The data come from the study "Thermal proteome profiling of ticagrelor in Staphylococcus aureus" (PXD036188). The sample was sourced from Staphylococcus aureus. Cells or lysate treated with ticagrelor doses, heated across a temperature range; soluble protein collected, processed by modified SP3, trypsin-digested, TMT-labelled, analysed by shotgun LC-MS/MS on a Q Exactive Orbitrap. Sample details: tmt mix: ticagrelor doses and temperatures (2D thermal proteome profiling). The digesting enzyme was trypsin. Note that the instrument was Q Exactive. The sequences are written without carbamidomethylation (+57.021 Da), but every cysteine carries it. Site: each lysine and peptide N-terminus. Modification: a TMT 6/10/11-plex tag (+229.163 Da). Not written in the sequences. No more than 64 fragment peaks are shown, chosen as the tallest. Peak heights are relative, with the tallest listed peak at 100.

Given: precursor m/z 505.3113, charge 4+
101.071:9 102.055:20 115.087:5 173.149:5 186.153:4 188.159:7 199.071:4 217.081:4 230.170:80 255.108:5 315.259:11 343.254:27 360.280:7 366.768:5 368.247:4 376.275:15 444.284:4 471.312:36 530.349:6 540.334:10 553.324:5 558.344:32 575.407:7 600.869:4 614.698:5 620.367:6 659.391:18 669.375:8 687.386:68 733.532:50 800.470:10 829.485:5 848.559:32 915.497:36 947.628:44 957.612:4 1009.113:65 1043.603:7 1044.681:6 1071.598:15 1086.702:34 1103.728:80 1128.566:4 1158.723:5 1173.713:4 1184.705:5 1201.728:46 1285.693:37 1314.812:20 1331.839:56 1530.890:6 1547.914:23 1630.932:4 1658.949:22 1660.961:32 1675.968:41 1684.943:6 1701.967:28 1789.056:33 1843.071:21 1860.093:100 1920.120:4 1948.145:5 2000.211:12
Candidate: LQSELDRVDKK - confident, 99%
Modified residues: only the fixed ones | Theoretical neutral mass: 2017.2140 Da | Mass error: +1.0 ppm | Intensity explained: 69% | Cleavages seen: 10 of 10 | Organism: Staphylococcus aureus | Precursor neutral mass: 2017.216 Da | Residues the ladder does not order: none
Fragment annotation:
y1: 376.275
y2: 733.532
y3: 848.559
y4: 947.628
y5: 1103.728
y7: 1331.839
y9: 1547.914
y10: 1675.968
b1: 343.254
b2: 471.312
b3: 558.344
b4: 687.386
b5: 800.470
b6: 915.497
b7: 1071.598
b9: 1285.693
y5-NH3: 1086.702
y6-NH3: 1201.728
y7-NH3: 1314.812
y9-NH3: 1530.890
y10-NH3: 1658.949
y10-H2O 2+: 829.485
b3-H2O: 540.334
b4-H2O: 669.375
a1: 315.259
a3: 530.349
a4: 659.391
a7: 1043.603
int SE-H2O: 199.071
int SE: 217.081
imm(Q): 101.071
imm(E): 102.055
intact tag: 230.170